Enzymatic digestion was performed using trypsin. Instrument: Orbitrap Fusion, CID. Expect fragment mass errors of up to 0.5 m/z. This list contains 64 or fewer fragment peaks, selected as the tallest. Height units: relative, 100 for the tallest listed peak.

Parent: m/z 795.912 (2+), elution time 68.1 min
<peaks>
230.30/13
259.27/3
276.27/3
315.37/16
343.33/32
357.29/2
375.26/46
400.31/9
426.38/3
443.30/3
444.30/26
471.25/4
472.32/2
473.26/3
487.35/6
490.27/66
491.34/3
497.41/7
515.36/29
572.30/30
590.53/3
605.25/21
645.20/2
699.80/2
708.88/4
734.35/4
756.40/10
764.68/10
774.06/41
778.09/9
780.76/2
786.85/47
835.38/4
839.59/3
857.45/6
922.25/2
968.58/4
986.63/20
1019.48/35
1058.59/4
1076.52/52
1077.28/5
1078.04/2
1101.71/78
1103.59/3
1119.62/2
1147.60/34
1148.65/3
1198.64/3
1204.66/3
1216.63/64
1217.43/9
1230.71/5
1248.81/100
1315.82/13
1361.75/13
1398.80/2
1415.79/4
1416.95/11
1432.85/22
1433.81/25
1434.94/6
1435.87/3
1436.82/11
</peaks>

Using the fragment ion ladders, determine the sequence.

Precursor record: m/z 795.912 | charge 2+ | neutral mass 1589.809 Da.

y ions, from the C-terminus, starting at water plus a proton (19.018):
y2 276.27: +257.25 = a gap that fits A + W, or C(+57.02) + P, or E + Q, or R + T (order open)
y3 375.26: +98.99 = V
y4 490.27: +115.01 = D
y5 605.25: +114.98 = D
y6 734.35: +129.10 = E
y7 835.38: +101.03 = T
y9 1019.48: +184.10 = a gap that fits A + L/I, or P + S (order open)
y10 1076.52: +57.04 = G
y11 1147.60: +71.08 = A
y12 1248.81: +101.21 = T
Going from the last y ion to the whole peptide (MH+): 342.01 = L/I with the terminal +229.16

b series, reading in from the N-terminus, initial value a proton (1.007):
b1 343.33: +342.32 = L/I with the terminal +229.16
b2 444.30: +100.97 = T
b3 515.36: +71.06 = A
b4 572.30: +56.94 = G
b6 756.40: +184.10 = a gap that fits A + L/I, or P + S (order open)
b7 857.45: +101.05 = T
b8 986.63: +129.18 = E
b9 1101.71: +115.08 = D
b10 1216.63: +114.92 = D
b11 1315.82: +99.19 = V
From the final b ion to the full peptide (MH+, water subtracted): 256.99 = a gap that fits A + W, or C(+57.02) + P, or E + Q, or R + T (order open)

So far the sequence reads [+229.1629]-LTAG(184.10 Da)TEDDV(257.25 Da), with masses in place of the unread parts. L = Leu or Ile.

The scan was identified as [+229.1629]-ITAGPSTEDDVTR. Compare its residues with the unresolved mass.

184.10 Da is PS, whose residues add up to 184.085.
257.25 Da is TR, whose residues add up to 257.149.
The peptide's calculated mass is 1589.810 Da.

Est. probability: 0.99
Assignments: 259.27: y_2-NH3 | 276.27: y_2 | 315.37: a_1 | 343.33: b_1 | 357.29: y_3-H2O | 375.26: y_3 | 426.38: b_2-H2O | 444.30: b_2 | 473.26: y_4-NH3 | 487.35: a_3 | 490.27: y_4 | 491.34: y_4 M+1 | 497.41: b_3-H2O | 515.36: b_3 | 572.30: b_4 | 605.25: y_5 | 734.35: y_6 | 756.40: b_6 | 786.85: parent-H2O(2+) | 835.38: y_7 | 839.59: b_7-H2O | 857.45: b_7 | 968.58: b_8-H2O | 986.63: b_8 | 1019.48: y_9 | 1058.59: y_10-H2O | 1076.52: y_10 | 1101.71: b_9 | 1147.60: y_11 | 1148.65: y_11 M+1 | 1198.64: b_10-H2O | 1216.63: b_10 | 1217.43: b_10 M+1 | 1230.71: y_12-H2O | 1248.81: y_12 | 1315.82: b_11 | 1398.80: b_12-H2O